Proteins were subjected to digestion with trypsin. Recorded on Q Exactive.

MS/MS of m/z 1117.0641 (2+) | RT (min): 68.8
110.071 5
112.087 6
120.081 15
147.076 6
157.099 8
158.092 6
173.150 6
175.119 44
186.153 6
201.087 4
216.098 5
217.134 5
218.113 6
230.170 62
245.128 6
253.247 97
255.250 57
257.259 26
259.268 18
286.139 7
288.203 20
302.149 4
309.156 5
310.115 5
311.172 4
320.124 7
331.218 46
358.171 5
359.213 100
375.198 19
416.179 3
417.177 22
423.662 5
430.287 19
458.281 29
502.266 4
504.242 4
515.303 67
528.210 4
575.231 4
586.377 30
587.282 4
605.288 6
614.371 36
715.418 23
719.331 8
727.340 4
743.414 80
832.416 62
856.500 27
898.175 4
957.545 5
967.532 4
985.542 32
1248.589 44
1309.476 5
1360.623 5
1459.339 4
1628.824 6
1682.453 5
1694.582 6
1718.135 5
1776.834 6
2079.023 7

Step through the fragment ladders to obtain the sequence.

The neutral mass of the precursor (m/z 1117.0641, 2+) is 2232.114 Da.

Reading from the C-terminal end, the y series starts at water plus a proton (19.018):
y1 175.119: +156.101 = R
y3 375.198: +200.079 = a gap, perhaps A + E, or C + P
y4 504.242: +129.044 = E
y5 605.288: +101.046 = T
y6 719.331: +114.043 = N
y7 832.416: +113.085 = L/I
y ion 1248.589: +416.173 = unidentified residues
Subtracting the last y ion from MH+: 984.53 = unidentified residues

From a start of one proton (1.007), the b ions read from the N-terminal end:
b1 359.213: +358.206 = E with the terminal +229.16
b2 458.281: +99.068 = V
b3 515.303: +57.022 = G
b4 614.371: +99.068 = V
b5 743.414: +129.043 = E
b6 856.500: +113.086 = L/I
b7 985.542: +129.042 = E
b ion 1628.824: +643.282 = unidentified residues

Reading, N- to C-terminus: [TMT6plex]-EVGVELE<gap 416.173>LNTE<gap 200.079>R (unresolved stretches are given as masses). L stands for leucine or isoleucine, which have the same mass.

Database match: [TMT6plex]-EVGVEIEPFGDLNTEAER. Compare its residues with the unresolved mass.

- PFGD: calculated 416.170, observed 416.173
- AE: calculated 200.080, observed 200.079
Its calculated mass is 2232.111 Da, and the precursor gives 2232.114.

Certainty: firm, 99%
Fragment matches: b1 at 359.213, b5 at 743.414, b3 at 515.303, cleaved tag at 230.170, y7 at 832.416, a1 at 331.218, y11 at 1248.589, y1 at 175.119, b4 at 614.371, b7 at 985.542, a4 at 586.377, b2 at 458.281, b6 at 856.500, a5 at 715.418, internal PFGD at 417.177, y3 at 375.198, a2 at 430.287, immonium F at 120.081, internal VG at 157.099, y6 at 719.331, internal FGD at 320.124, internal GVE at 286.139, y1-17 at 158.092, y5 at 605.288, immonium R-17 at 112.087, internal PF at 245.128, b13 at 1628.824, internal PF-28 at 217.134, a7 at 957.545, internal NT at 216.098, y3-17 at 358.171, internal EA at 201.087, y4 at 504.242, internal PFG at 302.149, b7-18 at 967.532, y5-18 at 587.282, internal NTEA at 416.179